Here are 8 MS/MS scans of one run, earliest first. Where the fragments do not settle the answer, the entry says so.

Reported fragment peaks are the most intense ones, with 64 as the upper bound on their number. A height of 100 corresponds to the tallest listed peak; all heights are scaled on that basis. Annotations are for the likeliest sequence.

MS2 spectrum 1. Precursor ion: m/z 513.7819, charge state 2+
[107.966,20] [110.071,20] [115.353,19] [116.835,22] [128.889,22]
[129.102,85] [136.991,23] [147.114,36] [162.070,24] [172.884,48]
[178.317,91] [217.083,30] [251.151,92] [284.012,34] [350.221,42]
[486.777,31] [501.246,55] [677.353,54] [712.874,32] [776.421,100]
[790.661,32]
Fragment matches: 147.114 -> y1 +K, 677.353 -> y6, 776.421 -> y7 +V, 251.151 -> b2 +LH, 350.221 -> b3 +V, 129.102 -> y1-H2O, 110.071 -> Imm-H
Call: LHVGEESKK (likely, 75%)
Neutral mass: 1025.549 Da

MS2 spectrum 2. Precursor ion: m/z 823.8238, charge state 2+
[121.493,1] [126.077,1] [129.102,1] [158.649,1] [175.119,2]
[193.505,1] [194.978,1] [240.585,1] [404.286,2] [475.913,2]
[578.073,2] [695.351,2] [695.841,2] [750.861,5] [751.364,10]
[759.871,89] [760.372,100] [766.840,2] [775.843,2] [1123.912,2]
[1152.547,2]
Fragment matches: -
Call: unassigned
Neutral mass: 1645.633 Da

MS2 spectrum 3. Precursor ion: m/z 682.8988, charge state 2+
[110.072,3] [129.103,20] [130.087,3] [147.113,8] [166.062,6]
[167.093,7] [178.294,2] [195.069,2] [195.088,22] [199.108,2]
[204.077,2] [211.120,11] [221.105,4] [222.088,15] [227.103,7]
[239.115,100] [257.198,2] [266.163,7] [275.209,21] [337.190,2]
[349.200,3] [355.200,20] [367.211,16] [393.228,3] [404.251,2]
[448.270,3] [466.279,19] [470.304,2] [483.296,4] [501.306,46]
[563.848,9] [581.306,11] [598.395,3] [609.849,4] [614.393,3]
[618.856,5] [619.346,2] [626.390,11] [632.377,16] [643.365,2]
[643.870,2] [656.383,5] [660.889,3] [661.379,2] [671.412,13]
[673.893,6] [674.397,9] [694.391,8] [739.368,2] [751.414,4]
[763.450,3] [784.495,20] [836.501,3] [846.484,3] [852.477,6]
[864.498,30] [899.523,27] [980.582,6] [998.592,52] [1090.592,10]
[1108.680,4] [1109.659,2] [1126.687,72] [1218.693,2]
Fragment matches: 147.113 -> y1 +K, 275.209 -> y2 +K, 404.251 -> y3 +E, 501.306 -> y4 +P, 614.393 -> y5 +L, 671.412 -> y6 +G, 784.495 -> y7 +L, 899.523 -> y8 +D, 998.592 -> y9 +V, 1126.687 -> y10 +K, 563.848 -> y10^2, 632.377 -> y11^2 +H, 239.115 -> b2 +TH, 367.211 -> b3 +K, 466.279 -> b4 +V, 581.306 -> b5 +D, 694.391 -> b6 +L, 751.414 -> b7 +G, 864.498 -> b8 +L, 1090.592 -> b10 +PE, 1218.693 -> b11 +K, 609.849 -> b11^2, 129.103 -> y1-H2O, 130.087 -> y1-NH3, 257.198 -> y2-H2O, 483.296 -> y4-H2O, 980.582 -> y9-H2O, 1108.680 -> y10-H2O, 1109.659 -> y10-NH3, 221.105 -> b2-H2O, 349.200 -> b3-H2O, 448.270 -> b4-H2O, 846.484 -> b8-H2O, 211.120 -> a2, 836.501 -> a8, 673.893 -> precursor-H2O^2, 199.108 -> PE-CO internal, 227.103 -> PE internal, 266.163 -> HK internal, 337.190 -> PEK-H2O internal, 355.200 -> PEK internal, 110.072 -> Imm-H, 674.397 -> precursor-H2O^2 iso1
Call: THKVDLGLPEKK (confident, 99%)
Modified residues: none | Elemental formula: C61H105N17O18 | Bond coverage: 11 of 11 | Neutral mass: 1363.783 Da

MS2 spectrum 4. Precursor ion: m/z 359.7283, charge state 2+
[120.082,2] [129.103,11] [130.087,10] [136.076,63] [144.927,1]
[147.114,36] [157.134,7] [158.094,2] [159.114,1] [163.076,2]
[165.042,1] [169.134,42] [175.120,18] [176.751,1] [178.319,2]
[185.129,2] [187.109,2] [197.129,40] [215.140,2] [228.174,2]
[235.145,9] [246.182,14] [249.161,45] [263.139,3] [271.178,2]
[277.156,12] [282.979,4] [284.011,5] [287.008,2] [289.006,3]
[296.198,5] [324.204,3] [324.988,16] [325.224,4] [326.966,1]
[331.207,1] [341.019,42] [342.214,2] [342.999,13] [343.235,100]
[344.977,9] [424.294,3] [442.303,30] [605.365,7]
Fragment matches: -
Call: unknown
Neutral mass: 717.442 Da

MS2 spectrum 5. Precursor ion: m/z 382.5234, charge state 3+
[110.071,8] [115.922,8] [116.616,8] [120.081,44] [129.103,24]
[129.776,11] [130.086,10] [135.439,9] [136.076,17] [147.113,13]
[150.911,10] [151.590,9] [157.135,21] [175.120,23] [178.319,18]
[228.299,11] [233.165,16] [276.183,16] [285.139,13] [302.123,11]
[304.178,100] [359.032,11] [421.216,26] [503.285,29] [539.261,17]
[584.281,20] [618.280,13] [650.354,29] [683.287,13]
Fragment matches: -
Call: unassigned
Neutral mass: 1144.548 Da

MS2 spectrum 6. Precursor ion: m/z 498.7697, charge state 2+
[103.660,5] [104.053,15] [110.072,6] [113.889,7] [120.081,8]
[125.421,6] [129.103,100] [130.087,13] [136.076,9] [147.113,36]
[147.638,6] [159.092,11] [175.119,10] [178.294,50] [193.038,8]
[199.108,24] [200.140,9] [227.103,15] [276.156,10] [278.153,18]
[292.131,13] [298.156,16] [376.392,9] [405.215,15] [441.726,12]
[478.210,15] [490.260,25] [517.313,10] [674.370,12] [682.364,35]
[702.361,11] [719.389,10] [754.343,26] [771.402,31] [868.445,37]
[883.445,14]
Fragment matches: 147.113 -> y1 +K, 278.153 -> y2 +M, 682.364 -> y5 +YQI, 868.445 -> y6 +W, 719.389 -> b5, 129.103 -> y1-H2O, 130.087 -> y1-NH3, 298.156 -> b2-NH3, 702.361 -> b5-NH3, 490.260 -> precursor-NH3^2, 405.215 -> YQI internal, 478.210 -> WYQ internal, 104.053 -> Imm-M, 136.076 -> Imm-Y, 159.092 -> Imm-W
Call: KWYQIMK (probable, 85%)
Modified residues: none | Elemental formula: C48H73N11O10S | Bond coverage: 4 of 6 | Neutral mass: 995.525 Da

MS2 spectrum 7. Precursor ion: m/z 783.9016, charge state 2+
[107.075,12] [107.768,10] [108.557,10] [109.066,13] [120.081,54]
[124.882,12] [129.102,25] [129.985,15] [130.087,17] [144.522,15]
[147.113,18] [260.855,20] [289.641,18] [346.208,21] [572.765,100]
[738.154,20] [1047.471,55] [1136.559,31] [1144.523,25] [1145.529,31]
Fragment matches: -
Call: unknown
Neutral mass: 1565.789 Da

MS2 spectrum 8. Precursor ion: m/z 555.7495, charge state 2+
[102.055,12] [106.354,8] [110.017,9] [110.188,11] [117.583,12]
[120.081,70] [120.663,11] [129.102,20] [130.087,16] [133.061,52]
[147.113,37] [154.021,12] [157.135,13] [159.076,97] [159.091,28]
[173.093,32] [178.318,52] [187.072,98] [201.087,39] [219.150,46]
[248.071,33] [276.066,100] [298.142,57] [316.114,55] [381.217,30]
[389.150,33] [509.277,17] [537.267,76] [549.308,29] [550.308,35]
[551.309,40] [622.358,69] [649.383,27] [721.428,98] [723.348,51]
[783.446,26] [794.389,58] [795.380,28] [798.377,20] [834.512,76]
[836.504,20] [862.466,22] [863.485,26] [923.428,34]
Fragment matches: -
Call: no confident match
Neutral mass: 1109.484 Da

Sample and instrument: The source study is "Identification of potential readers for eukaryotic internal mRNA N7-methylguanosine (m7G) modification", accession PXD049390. The biological source of the sample is Homo sapiens. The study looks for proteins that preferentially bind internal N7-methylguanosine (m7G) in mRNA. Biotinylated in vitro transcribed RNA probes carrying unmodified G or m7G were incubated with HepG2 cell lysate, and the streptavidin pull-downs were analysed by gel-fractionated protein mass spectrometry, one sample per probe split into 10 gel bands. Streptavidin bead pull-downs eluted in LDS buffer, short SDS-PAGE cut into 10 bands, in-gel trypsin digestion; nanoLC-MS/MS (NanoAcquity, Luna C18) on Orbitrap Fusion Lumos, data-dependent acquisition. Conditions of this sample: strain: HepG2; material: cell lysate; extract: biotinylated RNA probe streptavidin pull-down; fraction: gel band 05. Enzyme used for proteolysis: trypsin. Acquisition instrument: Orbitrap Fusion Lumos.